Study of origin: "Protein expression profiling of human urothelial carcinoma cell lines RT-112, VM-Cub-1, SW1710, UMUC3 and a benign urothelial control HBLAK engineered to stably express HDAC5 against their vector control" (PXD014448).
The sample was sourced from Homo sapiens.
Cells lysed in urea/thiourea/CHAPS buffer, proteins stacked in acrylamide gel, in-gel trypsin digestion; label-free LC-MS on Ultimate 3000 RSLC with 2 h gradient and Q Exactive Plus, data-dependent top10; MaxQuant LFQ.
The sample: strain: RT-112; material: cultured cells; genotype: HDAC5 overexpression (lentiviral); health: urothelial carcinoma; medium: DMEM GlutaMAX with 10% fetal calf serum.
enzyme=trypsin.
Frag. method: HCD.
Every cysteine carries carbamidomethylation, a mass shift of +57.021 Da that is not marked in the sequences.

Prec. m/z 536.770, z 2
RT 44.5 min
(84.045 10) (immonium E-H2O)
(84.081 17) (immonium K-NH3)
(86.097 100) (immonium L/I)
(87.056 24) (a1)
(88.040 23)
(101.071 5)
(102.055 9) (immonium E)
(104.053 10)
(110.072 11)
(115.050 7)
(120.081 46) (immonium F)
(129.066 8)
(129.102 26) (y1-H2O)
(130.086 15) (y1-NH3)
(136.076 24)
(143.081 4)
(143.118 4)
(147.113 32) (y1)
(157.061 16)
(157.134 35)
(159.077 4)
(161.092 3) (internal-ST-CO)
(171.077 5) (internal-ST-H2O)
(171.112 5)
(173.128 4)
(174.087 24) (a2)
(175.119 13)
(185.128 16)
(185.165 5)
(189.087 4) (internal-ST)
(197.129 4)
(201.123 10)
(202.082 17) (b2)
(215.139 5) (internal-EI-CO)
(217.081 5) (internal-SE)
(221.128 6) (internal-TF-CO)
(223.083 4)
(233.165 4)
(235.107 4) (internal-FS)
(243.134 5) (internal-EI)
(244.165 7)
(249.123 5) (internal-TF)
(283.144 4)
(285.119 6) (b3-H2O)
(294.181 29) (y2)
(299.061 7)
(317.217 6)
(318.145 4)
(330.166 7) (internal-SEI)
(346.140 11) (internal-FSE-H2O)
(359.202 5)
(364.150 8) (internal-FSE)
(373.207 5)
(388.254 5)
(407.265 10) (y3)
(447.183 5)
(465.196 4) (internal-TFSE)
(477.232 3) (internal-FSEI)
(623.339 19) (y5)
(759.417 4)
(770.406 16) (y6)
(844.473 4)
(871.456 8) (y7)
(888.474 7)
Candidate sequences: {"NSTFSEIFK": "confident"}
Monoisotopic mass: 1071.5237 Da
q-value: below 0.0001
From protein: Transketolase (TKT, P29401)
Protein positions: 344-352